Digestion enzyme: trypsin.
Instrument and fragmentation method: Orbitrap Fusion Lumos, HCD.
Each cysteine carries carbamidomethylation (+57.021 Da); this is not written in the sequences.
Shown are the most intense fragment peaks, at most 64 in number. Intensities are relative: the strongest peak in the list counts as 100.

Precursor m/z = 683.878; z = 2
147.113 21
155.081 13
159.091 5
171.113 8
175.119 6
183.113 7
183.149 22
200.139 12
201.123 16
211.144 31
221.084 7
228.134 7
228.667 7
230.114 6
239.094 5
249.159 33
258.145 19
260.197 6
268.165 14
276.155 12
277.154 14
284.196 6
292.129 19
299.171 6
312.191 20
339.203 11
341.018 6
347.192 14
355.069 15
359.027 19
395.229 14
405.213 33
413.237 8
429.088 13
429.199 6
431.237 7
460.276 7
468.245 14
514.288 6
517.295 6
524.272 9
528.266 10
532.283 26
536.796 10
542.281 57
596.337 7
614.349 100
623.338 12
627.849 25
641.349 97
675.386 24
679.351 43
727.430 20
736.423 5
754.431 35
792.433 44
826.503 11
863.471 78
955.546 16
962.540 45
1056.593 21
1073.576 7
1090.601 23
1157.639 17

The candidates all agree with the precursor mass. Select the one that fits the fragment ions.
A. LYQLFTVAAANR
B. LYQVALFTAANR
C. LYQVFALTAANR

B, which is LYQVALFTAANR. Looking at matched b and y ions, we get 6 for A, 10 for B and 8 for C.

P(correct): 99%
Identified fragments:
863.47 → y(8)
962.54 → y(9)
792.43 → y(7)
679.35 → y(6)
405.21 → b(3)
249.16 → a(2)
532.28 → y(5)
1090.60 → y(10)
277.15 → b(2)
536.80 → y(10)-H2O²⁺
1073.58 → y(10)-NH3
431.24 → y(4)
299.17 → int. QVA
284.20 → int. VAL
175.12 → y(1)